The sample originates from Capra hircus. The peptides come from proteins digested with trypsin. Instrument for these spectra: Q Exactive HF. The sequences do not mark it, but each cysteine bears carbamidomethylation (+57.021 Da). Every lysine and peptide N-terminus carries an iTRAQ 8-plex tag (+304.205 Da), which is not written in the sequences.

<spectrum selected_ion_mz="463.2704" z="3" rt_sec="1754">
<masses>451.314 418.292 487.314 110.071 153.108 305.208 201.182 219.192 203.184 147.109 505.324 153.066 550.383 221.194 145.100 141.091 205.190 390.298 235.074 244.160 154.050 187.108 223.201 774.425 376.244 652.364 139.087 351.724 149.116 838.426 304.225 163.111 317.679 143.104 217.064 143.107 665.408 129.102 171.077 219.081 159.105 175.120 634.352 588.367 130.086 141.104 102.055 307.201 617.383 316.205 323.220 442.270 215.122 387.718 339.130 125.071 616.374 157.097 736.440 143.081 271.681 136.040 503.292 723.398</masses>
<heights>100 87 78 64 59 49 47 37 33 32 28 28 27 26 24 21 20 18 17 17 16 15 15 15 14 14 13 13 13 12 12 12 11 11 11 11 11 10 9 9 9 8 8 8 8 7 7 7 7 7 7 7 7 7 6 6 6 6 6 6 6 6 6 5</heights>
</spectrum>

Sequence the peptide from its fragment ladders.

The 3+ precursor ion, m/z 463.2704, has neutral mass 1386.789 Da.

y series | from C-terminus | start H2O + H+ (19.018):
y1 451.314: +432.296 = K(+304.21)
y2 550.383: +99.069 = V
y3 665.408: +115.025 = D
y4 736.440: +71.032 = A
What is left from the last y ion to MH+: 651.36 = an unresolved gap

The b ladder begins at 1.007 (a proton) and is read from the N-terminus:
b1 418.292: +417.285 = L/I with the terminal +304.21
b2 505.324: +87.032 = S
b3 652.364: +147.040 = M(+15.99)
b4 723.398: +71.034 = A
b5 838.426: +115.028 = D
From the last b ion to the whole peptide (MH+ - H2O): 531.36 = a gap that fits K(+304.21) + V (order open)

The peptide ISM[Oxidation]ADVK is the match, with a theoretical mass of 1386.800 Da. The ladders do not distinguish L from I.

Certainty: 0.99
Assigned peaks: 451.314: y1 +K | 550.383: y2 +V | 665.408: y3 +D | 736.440: y4 +A | 418.292: b1 +I | 505.324: b2 +S | 652.364: b3 +M[Oxidation] | 723.398: b4 +A | 838.426: b5 +D | 487.314: b2-H2O | 634.352: b3-H2O | 774.425: b5-CH4SO | 390.298: a1 | 305.208: tag ion